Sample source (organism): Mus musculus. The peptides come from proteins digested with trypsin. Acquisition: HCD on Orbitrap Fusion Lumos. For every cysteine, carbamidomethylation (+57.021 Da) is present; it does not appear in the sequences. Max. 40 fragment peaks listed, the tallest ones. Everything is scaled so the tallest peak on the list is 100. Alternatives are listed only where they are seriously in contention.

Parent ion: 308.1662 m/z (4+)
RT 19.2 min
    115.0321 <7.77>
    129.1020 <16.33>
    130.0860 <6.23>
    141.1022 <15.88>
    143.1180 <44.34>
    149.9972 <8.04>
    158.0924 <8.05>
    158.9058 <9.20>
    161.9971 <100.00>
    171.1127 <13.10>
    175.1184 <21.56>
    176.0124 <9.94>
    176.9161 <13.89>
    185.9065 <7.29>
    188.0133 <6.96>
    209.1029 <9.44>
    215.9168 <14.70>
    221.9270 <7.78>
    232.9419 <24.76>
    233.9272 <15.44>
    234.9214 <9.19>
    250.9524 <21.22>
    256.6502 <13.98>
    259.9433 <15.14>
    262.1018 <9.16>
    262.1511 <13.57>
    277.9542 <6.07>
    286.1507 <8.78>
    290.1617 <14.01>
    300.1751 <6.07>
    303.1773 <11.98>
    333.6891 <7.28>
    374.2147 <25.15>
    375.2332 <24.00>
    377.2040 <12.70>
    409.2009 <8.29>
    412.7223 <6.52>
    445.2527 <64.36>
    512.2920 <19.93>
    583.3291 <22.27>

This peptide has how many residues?
10 amino acid residues.

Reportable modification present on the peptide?
Yes, it is modified: a diglycine remnant of ubiquitin on K2 and oxidation on M5.

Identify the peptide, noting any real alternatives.
VK(gg)ASM(ox)AHISR
Estimated probability: 0.99

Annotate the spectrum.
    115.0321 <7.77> ?
    129.1020 <16.33> ?
    130.0860 <6.23> ?
    141.1022 <15.88> ?
    143.1180 <44.34> ?
    149.9972 <8.04> ?
    158.0924 <8.05> y1-17
    158.9058 <9.20> ?
    161.9971 <100.00> ?
    171.1127 <13.10> ?
    175.1184 <21.56> y1
    176.0124 <9.94> ?
    176.9161 <13.89> ?
    185.9065 <7.29> ?
    188.0133 <6.96> ?
    209.1029 <9.44> ?
    215.9168 <14.70> ?
    221.9270 <7.78> ?
    232.9419 <24.76> ?
    233.9272 <15.44> ?
    234.9214 <9.19> ?
    250.9524 <21.22> ?
    256.6502 <13.98> y4^2
    259.9433 <15.14> ?
    262.1018 <9.16> ?
    262.1511 <13.57> y2
    277.9542 <6.07> ?
    286.1507 <8.78> ?
    290.1617 <14.01> ?
    300.1751 <6.07> ?
    303.1773 <11.98> ?
    333.6891 <7.28> ?
    374.2147 <25.15> ?
    375.2332 <24.00> y3
    377.2040 <12.70> y7-64^2
    409.2009 <8.29> y7^2
    412.7223 <6.52> ?
    445.2527 <64.36> ?
    512.2920 <19.93> y4
    583.3291 <22.27> y5

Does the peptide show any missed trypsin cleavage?
It has none.

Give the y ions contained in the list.
y1, y2, y3, y4, y5 and y7.